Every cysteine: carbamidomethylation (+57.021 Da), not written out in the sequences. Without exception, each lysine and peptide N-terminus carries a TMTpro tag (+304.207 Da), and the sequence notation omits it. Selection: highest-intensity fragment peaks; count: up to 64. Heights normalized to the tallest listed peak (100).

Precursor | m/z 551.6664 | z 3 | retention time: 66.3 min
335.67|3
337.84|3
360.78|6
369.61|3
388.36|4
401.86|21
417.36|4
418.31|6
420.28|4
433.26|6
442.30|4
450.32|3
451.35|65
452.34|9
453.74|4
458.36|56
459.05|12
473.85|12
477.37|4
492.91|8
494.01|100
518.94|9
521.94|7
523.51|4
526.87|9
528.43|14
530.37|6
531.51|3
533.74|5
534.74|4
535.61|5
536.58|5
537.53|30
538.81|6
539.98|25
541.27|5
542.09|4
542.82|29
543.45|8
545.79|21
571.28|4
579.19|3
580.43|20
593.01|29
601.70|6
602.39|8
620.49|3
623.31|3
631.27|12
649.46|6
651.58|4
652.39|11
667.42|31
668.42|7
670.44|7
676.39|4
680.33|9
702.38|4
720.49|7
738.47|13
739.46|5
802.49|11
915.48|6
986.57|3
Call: LQQQLASEK
Assignment confidence: firm
PTMs: only the fixed ones; Molecular formula: C60[13C]14H127N15[15N]4O22; Mass error: +1.2 ppm; Backbone bonds with an ion: 6 of 8; Observed mass: 1651.977 Da; Stretches of unproven order: none
Assignments: y1 at 451.35, y2 at 580.43, y3 at 667.42, y4 at 738.47, b1 at 418.31, b4 at 802.49, b4++ at 401.86, b5++ at 458.36, b6 at 986.57, b6++ at 494.01, b7++ at 537.53, y3-H2O at 649.46, b8-H2O++ at 593.01, b7-H2O++ or b2-H2O at 528.43, y1 13C at 452.34, y3 13C at 668.42, y4 13C at 739.46

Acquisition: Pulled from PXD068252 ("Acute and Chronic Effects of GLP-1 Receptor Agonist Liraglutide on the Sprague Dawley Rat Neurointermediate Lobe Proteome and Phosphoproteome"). In terms of species, the sample is from Rattus norvegicus. Recorded for this sample: material: neurointermediate lobe of pituitary; strain: Sprague Dawley; fraction: 10. Proteins were proteolysed with trypsin. Data were collected with CID fragmentation on Orbitrap Fusion Lumos. Fragment m/z values are accurate only to about 0.5.